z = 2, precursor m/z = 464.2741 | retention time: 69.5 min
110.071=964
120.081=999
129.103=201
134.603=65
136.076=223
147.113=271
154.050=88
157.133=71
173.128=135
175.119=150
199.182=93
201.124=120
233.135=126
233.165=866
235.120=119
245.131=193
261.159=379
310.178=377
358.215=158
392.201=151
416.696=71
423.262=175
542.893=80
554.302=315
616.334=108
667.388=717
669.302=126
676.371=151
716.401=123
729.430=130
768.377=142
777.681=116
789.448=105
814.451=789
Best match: IFIMLYK
Probability: 99%
Mods: none; Elemental formula: C47H74N8O9S; Monoisotopic mass: 926.5299 Da; Intensity explained: 65%; Bond coverage: 6 of 6; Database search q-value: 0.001; From protein: Phospholipase D1 (Pld1, Q9Z280); Residues: 415-421; Organism: Mus musculus
Assignments:
* 120.081 = F immonium
* 233.165 = a2
* 814.451 = y6
* 667.388 = y5
* 261.159 = b2
* 310.178 = y2
* 554.302 = y4
* 147.113 = y1
* 136.076 = Y immonium
* 129.103 = y1-H2O
* 245.131 = internal IM
* 423.262 = y3
* 358.215 = internal IML
* 392.201 = internal FIM

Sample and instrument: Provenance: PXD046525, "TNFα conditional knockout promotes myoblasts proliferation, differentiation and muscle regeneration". organism=Mus musculus. The study asks how loss of TNFα in muscle affects myoblast differentiation and which proteins in the TNFα pathway change. Primary myoblasts from floxed control and TNFα conditional knockout mice were differentiated for 2 days, and their nuclear and cytoplasmic proteins were profiled separately. Peptides were produced with trypsin as the protease. Spectra from Orbitrap Exploris 480, fragmentation method HCD.